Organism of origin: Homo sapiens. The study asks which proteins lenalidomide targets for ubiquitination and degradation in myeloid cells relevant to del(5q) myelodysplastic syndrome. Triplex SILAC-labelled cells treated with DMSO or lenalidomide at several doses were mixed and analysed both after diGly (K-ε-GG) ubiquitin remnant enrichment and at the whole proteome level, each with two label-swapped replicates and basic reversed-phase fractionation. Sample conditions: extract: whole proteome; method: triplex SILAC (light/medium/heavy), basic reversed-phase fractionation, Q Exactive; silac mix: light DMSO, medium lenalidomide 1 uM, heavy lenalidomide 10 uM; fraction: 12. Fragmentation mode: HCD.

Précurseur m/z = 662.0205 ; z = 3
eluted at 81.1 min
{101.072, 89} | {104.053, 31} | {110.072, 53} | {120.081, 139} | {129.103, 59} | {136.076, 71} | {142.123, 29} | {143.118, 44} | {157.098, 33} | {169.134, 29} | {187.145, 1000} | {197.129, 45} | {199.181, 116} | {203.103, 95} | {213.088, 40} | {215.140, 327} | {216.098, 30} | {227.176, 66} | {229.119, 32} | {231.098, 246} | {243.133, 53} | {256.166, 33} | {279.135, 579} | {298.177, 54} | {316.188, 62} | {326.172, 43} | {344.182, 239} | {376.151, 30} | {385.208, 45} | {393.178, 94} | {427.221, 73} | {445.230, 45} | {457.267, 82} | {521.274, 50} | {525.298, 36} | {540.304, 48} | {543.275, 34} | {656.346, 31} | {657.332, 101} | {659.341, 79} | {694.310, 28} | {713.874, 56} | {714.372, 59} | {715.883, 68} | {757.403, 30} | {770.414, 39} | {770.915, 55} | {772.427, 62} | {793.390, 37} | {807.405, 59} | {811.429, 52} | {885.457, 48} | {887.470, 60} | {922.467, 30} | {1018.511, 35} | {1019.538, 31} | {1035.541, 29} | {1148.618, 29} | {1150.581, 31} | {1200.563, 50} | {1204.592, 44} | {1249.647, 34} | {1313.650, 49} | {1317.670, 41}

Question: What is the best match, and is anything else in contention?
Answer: TLTELILDAQEHVKNPY (99%)

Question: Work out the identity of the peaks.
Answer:
ion	m/z
immonium Q	101.072
immonium H	110.072
immonium Y	136.076
a2	187.145
b2-H2O	197.129
int LI-CO	199.181
int TE-CO	203.103
int TE-H2O	213.088
b2	215.140
int LI	227.176
int LD	229.119
int TE	231.098
int EL	243.133
y2	279.135
b3-H2O	298.177
b3	316.188
int LTE-H2O	326.172
int LTE	344.182
y3-NH3	376.151
y3	393.178
b4-H2O	427.221
b4	445.230
int LTEL	457.267
y4	521.274
b5-H2O	540.304
y9++	543.275
prec-NH3+++	656.346
y11++	657.332
y12++	713.874
y12++ M+1	714.372
y6	757.403
y13++	770.414
y13++ M+1	770.915
y15++	885.457
y10	1200.563
y11	1313.650